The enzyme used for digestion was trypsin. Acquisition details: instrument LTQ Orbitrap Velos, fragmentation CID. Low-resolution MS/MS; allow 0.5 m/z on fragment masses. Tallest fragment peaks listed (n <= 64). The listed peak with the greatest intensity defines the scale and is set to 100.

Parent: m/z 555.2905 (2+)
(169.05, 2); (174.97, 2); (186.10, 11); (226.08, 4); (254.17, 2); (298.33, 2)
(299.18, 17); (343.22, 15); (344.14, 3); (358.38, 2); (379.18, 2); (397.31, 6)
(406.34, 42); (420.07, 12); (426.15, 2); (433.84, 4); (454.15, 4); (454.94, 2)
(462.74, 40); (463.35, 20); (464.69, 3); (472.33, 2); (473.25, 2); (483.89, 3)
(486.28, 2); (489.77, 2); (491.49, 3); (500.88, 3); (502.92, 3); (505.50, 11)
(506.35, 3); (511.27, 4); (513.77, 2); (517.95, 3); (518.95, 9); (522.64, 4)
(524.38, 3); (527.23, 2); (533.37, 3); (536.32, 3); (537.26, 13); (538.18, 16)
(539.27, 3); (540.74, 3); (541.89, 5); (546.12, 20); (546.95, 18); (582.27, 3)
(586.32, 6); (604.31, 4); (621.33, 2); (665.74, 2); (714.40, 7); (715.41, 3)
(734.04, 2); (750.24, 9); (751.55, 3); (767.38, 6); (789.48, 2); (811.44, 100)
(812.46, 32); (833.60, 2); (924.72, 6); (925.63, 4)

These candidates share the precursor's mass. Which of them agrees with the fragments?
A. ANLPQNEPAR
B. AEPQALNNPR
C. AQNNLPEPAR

A

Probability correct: 99%
Fragment annotation: 169.05 (b2-NH3+), 186.10 (b2+), 299.18 (b3+), 343.22 (y3+), 379.18 (b4-NH3+), 406.34 (y7++), 462.74 (y8++), 472.33 (y4+), 524.38 (b5+), 546.12 (precursor-H2O++), 586.32 (y5+), 621.33 (b6-NH3+), 714.40 (y6+), 715.41 (y6+ isotope), 767.38 (b7+), 811.44 (y7+), 812.46 (y7+ isotope)